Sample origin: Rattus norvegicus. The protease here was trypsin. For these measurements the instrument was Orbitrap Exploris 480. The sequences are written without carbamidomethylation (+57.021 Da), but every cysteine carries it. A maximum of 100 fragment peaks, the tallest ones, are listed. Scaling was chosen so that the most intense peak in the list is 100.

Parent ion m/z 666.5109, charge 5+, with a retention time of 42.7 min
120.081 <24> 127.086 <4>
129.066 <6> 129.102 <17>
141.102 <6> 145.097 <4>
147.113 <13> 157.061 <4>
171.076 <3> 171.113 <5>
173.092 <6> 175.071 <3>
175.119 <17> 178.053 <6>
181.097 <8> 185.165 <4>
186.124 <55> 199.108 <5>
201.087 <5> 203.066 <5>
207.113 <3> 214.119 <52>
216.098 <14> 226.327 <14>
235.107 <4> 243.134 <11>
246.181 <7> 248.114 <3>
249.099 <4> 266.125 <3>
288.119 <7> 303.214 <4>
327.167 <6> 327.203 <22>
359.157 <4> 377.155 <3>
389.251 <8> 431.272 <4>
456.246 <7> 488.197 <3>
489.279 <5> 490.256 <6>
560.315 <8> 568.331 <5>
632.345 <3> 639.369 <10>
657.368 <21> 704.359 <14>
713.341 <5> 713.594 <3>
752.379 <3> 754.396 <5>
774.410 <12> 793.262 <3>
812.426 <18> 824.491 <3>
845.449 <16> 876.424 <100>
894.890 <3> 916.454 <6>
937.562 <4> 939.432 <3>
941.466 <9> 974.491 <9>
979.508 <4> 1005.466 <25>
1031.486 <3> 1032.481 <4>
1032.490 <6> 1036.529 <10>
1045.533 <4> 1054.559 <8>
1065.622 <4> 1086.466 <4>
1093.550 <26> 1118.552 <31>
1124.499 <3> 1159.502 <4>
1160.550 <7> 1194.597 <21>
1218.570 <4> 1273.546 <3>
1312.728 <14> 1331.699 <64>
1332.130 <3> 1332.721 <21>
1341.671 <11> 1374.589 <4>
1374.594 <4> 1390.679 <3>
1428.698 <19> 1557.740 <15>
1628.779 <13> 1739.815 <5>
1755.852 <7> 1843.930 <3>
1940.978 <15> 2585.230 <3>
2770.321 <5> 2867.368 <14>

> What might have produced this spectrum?
TNSDSALHQSTMTPTQAESFTGGPQDAHQKR [confident]

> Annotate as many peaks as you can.
imm. F 120.081
y1 175.119
b2 216.098
y2 303.214
internal-PTQ 327.167
y3 431.272
y8 2+ 490.256
y4 568.331
y5 639.369
y6 754.396
y8 979.508
y9 1036.529
y10 1093.550
b11-H2O 1124.499
y11 1194.597
b12 1273.546
y12 1341.671
b13 1374.594
y13 1428.698
y14 1557.740
y15 1628.779
y16-NH3 1739.815
Another precursor seems to contribute: ATDAEADVASLNR [z=2] - b2 173.092, b3 288.119, b4 359.157, b5 488.197, y4 489.279, y5 560.315, y7 774.410, y8 845.449, y9 974.491, y10 1045.533, y11 1160.550